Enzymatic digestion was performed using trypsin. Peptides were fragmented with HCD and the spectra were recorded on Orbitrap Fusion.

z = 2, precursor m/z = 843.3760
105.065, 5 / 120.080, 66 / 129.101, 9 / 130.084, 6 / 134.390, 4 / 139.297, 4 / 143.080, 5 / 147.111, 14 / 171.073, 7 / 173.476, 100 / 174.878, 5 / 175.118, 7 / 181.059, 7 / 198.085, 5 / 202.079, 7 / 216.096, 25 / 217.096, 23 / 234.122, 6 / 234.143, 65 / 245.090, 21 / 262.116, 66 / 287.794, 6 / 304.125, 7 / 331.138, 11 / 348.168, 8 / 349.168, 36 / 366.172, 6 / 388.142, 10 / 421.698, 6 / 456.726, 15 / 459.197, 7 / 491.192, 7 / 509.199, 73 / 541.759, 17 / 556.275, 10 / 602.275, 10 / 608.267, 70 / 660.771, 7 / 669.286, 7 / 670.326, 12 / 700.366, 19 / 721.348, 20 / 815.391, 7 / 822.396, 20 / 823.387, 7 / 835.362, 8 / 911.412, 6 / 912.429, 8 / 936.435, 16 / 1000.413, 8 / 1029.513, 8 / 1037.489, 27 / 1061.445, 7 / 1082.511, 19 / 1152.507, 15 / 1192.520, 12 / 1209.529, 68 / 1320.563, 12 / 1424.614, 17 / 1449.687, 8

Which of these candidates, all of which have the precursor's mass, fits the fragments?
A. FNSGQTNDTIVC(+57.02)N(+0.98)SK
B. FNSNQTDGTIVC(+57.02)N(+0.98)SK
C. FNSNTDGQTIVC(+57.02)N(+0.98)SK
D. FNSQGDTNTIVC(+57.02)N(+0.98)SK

Chosen: D (FNSQGDTNTIVC(+57.02)N(+0.98)SK). Number of matched b and y ions: 10 for A, 9 for B, 9 for C and 13 for D.

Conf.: very high, 99%
Identified fragments: y4 = 509.199; y5 = 608.267; y11 = 1209.529; imm F = 120.080; b2 = 262.116; y2 = 234.143; y3 = 349.168; y9 = 1037.489; int(SQ) = 216.096; b2-NH3 = 245.090; y6 = 721.348; y7 = 822.396; y13 = 1424.614; y8 = 936.435; y10 = 1152.507; y1 = 147.111; b3-H2O = 331.138; int(SQGD) = 388.142; y1-H2O = 129.101; b4-H2O = 459.197; b10-NH3 = 1061.445; y4-H2O = 491.192; int(NS) = 202.079; y1-NH3 = 130.084; a2 = 234.122; int(SQ-H2O) = 198.085